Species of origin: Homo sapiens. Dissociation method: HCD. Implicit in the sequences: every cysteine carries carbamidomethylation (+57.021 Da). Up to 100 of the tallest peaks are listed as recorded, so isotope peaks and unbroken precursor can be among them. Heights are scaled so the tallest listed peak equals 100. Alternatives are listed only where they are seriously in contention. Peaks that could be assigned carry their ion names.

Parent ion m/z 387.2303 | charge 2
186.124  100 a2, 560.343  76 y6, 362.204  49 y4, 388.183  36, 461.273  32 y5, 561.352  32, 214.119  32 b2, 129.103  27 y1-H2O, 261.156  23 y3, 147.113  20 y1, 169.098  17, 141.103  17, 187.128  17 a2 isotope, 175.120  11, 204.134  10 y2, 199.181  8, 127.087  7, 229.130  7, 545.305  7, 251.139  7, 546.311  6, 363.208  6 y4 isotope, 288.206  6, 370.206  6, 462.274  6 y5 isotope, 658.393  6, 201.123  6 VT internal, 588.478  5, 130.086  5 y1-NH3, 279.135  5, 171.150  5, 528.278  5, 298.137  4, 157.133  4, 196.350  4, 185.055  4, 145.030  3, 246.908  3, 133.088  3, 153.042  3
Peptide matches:
* NVVVTGGK (high)
PTMs: none
Molecular formula: C33H60N10O11
Theoretical neutral mass: 772.4443 Da
Error: +2.3 ppm
Intensity explained: 65%